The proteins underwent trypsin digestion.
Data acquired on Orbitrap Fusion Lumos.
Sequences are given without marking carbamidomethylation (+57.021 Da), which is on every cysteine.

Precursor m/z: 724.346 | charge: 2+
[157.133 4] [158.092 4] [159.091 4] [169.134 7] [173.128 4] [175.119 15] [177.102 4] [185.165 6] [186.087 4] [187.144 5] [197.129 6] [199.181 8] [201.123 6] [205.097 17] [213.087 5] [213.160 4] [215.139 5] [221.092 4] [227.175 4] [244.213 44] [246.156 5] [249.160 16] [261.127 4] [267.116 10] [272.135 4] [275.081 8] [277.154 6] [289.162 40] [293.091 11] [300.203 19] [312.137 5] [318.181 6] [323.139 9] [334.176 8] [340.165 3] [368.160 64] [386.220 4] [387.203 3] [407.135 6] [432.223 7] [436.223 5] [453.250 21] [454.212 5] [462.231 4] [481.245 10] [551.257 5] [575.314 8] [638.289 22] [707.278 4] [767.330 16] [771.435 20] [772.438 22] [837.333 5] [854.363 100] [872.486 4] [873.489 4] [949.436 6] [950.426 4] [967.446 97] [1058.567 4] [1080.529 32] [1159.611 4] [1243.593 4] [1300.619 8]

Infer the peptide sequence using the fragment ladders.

For the precursor at m/z 724.346 in charge state 2+, the neutral mass is 1446.677 Da.

Here is the y series, read from the C-terminus and starting from water plus a proton (19.018):
y1 175.119: +156.101 = R
y2 289.162: +114.043 = N
y4 551.257: +262.095 = possibly D + F, or M + M (order not shown)
y5 638.289: +87.032 = S
y6 767.330: +129.041 = E
y7 854.363: +87.033 = S
y8 967.446: +113.083 = L/I
y9 1080.529: +113.083 = L/I
y10 1243.593: +163.064 = Y
y11 1300.619: +57.026 = G
From the final y ion to the full peptide (MH+): 147.07 = F

b ladder, read from the N-terminal end, beginning with a proton (1.007):
b2 205.097: +204.090 = possibly F + G (order not shown)
b3 368.160: +163.063 = Y
b4 481.245: +113.085 = L/I

Result: FGYLLSES[gap 262.095]NR, incomplete where a mass is shown. L stands for leucine or isoleucine, which have the same mass.

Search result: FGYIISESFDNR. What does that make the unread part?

262.095 Da is FD, whose residues add up to 262.095.
Its calculated mass is 1446.678 Da, and the precursor gives 1446.677.

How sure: 99%
Interpreted peaks: 175.119 = y_1, 289.162 = y_2, 551.257 = y_4, 638.289 = y_5, 767.330 = y_6, 854.363 = y_7, 967.446 = y_8, 1080.529 = y_9, 1243.593 = y_10, 1300.619 = y_11, 205.097 = b_2, 368.160 = b_3, 481.245 = b_4, 158.092 = y_1-NH3, 272.135 = y_2-NH3, 837.333 = y_7-NH3, 949.436 = y_8-H2O, 950.426 = y_8-NH3, 177.102 = a_2, 340.165 = a_3, 453.250 = a_4, 173.128 = internal IS-CO, 199.181 = internal II-CO, 201.123 = internal IS, 221.092 = internal GY, 227.175 = internal II, 249.160 = internal YI-CO, 277.154 = internal YI, 334.176 = internal GYI